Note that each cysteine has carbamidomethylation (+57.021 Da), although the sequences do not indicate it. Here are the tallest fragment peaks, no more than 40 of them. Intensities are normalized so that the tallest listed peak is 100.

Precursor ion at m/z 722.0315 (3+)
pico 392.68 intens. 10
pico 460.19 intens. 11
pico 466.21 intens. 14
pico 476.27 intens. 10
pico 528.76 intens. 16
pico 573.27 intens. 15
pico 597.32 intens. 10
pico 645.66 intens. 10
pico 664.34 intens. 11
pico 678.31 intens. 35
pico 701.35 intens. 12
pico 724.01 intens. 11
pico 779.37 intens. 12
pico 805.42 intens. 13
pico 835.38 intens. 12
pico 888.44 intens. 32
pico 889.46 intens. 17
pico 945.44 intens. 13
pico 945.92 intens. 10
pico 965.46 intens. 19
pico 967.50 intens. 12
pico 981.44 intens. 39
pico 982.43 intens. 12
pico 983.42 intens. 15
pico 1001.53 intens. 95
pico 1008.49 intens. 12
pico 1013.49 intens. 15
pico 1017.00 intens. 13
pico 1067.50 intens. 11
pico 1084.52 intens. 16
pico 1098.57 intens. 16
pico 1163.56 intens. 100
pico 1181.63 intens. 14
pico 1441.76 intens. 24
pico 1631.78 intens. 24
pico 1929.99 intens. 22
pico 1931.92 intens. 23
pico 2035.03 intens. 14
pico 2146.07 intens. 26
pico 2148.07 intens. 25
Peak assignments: 476.27 is y4, 805.42 is y7 +ESL, 965.46 is y8 +C, 1163.56 is y10 +PT, 1631.78 is y14, 1929.99 is y17 +GLK, 888.44 is b8, 1001.53 is b9 +L, 1098.57 is b10 +P, 1931.92 is b17, 1017.00 is b18++ +T, 573.27 is y10-H2O++, 1181.63 is b11-H2O, 779.37 is b14-H2O++, 1008.49 is b18-NH3++
Rank 1: YAGLKPEELPTCESLKDTI (near certain)
Modifications: only the fixed ones
Molecular formula: C95H154N22O33S
Precursor error: -2.0 ppm
Explained intensity: 51%
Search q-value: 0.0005
Neutral mass: 2163.073 Da
Specificity: one end was not made by the enzyme

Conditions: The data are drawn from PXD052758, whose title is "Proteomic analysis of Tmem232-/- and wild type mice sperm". Species: Mus musculus. Conditions of this sample: material: sperm from caudal epididymis; time: 8 weeks old; multiplexed genotypes: Tmem232 knockout and wild type. Peptides were generated by digestion with trypsin. Recorded on timsTOF Pro. Processing: isotope clusters collapsed and converted to charge 1; other peaks left as measured.